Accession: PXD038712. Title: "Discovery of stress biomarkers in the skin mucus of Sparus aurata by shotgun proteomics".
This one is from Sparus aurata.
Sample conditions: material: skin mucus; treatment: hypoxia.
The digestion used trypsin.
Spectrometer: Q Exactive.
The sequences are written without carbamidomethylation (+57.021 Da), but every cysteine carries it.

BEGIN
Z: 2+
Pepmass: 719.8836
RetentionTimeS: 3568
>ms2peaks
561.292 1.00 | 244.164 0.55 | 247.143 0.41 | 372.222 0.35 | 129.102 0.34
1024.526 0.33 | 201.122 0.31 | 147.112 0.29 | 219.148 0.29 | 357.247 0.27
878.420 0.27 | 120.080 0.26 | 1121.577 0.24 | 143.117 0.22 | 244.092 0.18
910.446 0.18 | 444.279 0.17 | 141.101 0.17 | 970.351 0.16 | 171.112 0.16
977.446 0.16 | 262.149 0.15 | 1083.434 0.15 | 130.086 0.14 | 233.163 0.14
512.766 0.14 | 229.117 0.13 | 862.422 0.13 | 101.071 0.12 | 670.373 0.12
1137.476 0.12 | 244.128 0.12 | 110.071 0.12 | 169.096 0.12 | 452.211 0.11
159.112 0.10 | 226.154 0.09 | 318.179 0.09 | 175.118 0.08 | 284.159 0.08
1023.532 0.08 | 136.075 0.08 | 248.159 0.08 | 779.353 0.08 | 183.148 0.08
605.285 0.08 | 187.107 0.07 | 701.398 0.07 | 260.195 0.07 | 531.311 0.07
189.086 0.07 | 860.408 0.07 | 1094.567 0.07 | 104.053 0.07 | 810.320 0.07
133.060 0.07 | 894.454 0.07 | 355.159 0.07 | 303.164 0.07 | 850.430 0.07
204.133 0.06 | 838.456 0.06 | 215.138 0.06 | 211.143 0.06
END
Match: VFAPPEQPETVPK
Match probability: 99%
Monoisotopic mass: 1437.7504 Da; Mass error: +1.6 ppm; Bond coverage: 7 of 12; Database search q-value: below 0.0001; From protein: Jupiter microtubule associated homolog 2 (JPT2, A0A671VQQ8); Species: Sparus aurata; Measured neutral mass: 1437.753 Da; Stretches of unproven order: V1-F2, P5-Q7, P8-E9, T10-V11
Marked peaks: Q immonium (101.071); F immonium (120.080); y1-H2O (129.102); y1-NH3 (130.086); int. AP-CO (141.101); y1 (147.112); int. AP (169.096); int. TV (201.122); a2 (219.148); y2-H2O (226.154); y2 (244.164); b2 (247.143); b3 (318.179); int. PEQ (355.159); y4 (444.279); int. PPEQ (452.211); y9++ (512.766); y10++ (561.292); y6 (670.373); y8-NH3 (910.446); y9 (1024.526); y10 (1121.577)
Looks chimeric with: DLEEDHACIPLK [z=2] - b2 (229.117); y2 (260.195); y3 (357.247); y6 (701.398); b7 (810.320); y7 (838.456); b8 (970.351); b9 (1083.434)